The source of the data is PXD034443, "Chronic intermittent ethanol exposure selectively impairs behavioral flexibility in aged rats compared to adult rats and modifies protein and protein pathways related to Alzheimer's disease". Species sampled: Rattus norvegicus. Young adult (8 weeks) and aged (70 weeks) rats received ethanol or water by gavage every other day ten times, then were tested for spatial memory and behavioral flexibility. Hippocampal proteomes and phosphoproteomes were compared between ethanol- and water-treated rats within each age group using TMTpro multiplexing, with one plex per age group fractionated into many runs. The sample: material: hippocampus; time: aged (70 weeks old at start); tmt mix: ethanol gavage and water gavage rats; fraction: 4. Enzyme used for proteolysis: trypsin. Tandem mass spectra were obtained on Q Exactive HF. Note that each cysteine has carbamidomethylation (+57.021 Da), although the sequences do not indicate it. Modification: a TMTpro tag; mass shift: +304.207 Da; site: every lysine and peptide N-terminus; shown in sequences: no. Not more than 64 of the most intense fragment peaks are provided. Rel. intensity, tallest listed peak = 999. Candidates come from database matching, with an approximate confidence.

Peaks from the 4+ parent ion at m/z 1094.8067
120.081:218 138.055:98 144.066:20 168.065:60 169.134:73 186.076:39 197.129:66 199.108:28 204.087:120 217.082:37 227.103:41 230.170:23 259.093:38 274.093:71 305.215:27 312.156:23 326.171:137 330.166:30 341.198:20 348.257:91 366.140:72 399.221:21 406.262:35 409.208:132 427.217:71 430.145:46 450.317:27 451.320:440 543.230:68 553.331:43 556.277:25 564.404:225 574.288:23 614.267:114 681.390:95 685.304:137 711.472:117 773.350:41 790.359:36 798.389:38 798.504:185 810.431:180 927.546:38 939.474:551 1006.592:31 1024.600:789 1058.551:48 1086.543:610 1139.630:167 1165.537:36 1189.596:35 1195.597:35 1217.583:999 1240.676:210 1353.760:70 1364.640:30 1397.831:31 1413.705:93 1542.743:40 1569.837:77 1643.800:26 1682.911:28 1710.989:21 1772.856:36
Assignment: TFQEEFMPVETFSEFLDAAGLLSEITDPESFLK
Assignment confidence: high
Mods: only the fixed ones | Molecular formula: C189[13C]14H305N37[15N]4O63S | Calculated monoisotopic mass: 4375.1995 Da | Precursor mass error: -0.4 ppm | Protein match: E3 ubiquitin-protein ligase UBR4 (Ubr4, Q2TL32) | Organism: Rattus norvegicus | Stretches of unproven order: P8-V9, F12-L21, S23-E24
Ions assigned:
120.081	Imm-F
169.134	internal PV-CO
197.129	internal PV
199.108	internal PE-CO
217.082	internal SE
227.103	internal PE
259.093	internal EE
305.215	intact tag
312.156	internal VET-H2O
326.171	internal PVE
330.166	internal VET
406.262	b1
427.217	internal PVET
451.320	y1
553.331	b2
564.404	y2
574.288	internal PVETF
681.390	b3
711.472	y3
798.504	y4
810.431	b4
927.546	y5
939.474	b5
1006.592	y6-H2O
1024.600	y6
1058.551	a6
1086.543	b6
1139.630	y7
1189.596	a7
1217.583	b7
1240.676	y8
1353.760	y9
1413.705	b9
1542.743	b10
1569.837	y11
1643.800	b11
1682.911	y12
1772.856	b12-H2O